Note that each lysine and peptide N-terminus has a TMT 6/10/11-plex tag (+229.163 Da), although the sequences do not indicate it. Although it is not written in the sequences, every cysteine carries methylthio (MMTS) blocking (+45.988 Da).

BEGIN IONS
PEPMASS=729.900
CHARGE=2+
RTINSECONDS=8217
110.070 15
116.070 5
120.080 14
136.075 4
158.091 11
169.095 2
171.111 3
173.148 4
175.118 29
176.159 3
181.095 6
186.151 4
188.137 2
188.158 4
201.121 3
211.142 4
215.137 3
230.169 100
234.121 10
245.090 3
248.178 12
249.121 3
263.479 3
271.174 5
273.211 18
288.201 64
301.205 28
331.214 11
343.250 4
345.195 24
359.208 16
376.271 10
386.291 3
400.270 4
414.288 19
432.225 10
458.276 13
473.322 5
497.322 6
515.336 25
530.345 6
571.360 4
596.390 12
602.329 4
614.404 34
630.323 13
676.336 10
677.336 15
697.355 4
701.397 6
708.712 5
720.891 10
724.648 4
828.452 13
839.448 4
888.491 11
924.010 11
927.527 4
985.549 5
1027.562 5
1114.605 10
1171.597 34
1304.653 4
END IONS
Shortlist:
1. DSPTVVVEDLR - confident
Monoisotopic mass: 1457.7929 Da
Intensity explained: 45%
Bonds covered: 7 of 10
Residues the ladder does not order: P3-T4, E8-D9
Peak assignments:
m/z 158.091: y1-NH3
m/z 175.118: y1
m/z 230.169: tag ion
m/z 271.174: y2-NH3
m/z 288.201: y2
m/z 345.195: b1
m/z 432.225: b2
m/z 602.329: a4
m/z 630.323: b4
m/z 720.891: p-H2O++
m/z 828.452: b6
m/z 927.527: b7
m/z 1027.562: y9
m/z 1114.605: y10
m/z 1171.597: b9

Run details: Species listed for the study: Mus musculus and Rattus norvegicus. Cleaved with trypsin. The mass spectrometer was Q Exactive HF.